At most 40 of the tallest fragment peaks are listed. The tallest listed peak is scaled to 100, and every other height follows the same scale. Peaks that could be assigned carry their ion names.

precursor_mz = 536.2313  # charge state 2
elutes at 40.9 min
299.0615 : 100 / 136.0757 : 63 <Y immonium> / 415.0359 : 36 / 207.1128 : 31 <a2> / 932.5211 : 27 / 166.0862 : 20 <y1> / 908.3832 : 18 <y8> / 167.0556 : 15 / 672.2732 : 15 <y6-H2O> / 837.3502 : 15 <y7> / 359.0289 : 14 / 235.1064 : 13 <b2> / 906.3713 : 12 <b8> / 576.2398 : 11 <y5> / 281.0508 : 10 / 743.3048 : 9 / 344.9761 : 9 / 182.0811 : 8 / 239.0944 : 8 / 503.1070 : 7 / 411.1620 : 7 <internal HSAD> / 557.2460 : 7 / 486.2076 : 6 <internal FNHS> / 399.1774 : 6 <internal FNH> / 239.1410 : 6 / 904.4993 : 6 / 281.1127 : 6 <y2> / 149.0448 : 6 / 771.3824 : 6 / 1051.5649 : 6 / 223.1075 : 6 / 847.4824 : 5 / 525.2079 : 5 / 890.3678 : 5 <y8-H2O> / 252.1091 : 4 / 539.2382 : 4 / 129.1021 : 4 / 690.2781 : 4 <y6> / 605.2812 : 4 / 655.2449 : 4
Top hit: YAFNHSADF
Assignment confidence: 99%
Modified residues: none | Elemental formula: C50H62N12O15 | Matched intensity: 42% | Protein: Actin-related protein 2 (ACTR2, P61160) | Location: 202-210 | Neutral mass: 1070.448 Da | Order taken from the database: H5-A7

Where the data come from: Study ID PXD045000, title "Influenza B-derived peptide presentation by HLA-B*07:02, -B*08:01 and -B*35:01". Organism: Homo sapiens. The study identifies influenza B virus peptides presented by HLA-B*07:02, -B*08:01 and -B*35:01, using C1R B-lymphoblastoid cells transfected with each allele, infected with influenza B or left uninfected, and profiling HLA class I immunopeptidomes. This deposit holds the uninfected C1R.B*07:02 and C1R.B*35:01 samples, each split into 9 peptide fraction pools. The sample: strain: C1R.B*35:01; material: B-lymphoblastoid cells; genotype: transfected with HLA-B*35:01; treatment: uninfected; extract: HLA class I peptides immunopurified with W6/32 antibody; fraction: pool 8. Undigested sample; no protease applied. Spectra from Q Exactive.